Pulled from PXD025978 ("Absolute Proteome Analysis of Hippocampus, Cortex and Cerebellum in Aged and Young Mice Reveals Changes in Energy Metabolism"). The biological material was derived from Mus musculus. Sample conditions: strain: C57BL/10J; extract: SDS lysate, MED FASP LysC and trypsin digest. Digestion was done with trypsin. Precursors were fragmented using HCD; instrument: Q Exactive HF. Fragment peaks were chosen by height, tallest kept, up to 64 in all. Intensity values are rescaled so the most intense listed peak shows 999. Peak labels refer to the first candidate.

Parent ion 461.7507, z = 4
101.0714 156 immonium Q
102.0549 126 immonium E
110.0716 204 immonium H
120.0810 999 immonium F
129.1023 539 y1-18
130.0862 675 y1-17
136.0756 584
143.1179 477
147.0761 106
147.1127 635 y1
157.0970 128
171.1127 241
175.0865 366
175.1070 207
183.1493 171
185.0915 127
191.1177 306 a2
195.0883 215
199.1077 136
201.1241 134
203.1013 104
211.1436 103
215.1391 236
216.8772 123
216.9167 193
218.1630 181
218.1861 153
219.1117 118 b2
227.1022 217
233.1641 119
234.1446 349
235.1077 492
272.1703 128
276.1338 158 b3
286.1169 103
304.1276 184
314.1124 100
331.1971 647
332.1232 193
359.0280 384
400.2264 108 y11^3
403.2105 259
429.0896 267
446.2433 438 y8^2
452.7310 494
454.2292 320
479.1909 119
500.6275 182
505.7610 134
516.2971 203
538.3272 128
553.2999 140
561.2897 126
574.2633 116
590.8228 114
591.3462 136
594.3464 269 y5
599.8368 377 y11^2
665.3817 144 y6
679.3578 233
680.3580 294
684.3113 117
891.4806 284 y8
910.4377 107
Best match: AFGLEQPPLPEAPGRHK
Conf.: fairly high
Formula: C84H130N24O23
Calculated monoisotopic mass: 1842.9741 Da
Error: -0.2 ppm
Bond coverage: 7 of 16
From protein: NMDA receptor synaptonuclear signaling and neuronal migration factor (Nsmf, Q99NF2)
Observed mass: 1842.974 Da
Residues whose order the peaks leave open: A1-F2, L4-Q6, P7-L9, P10-E11, P13-H16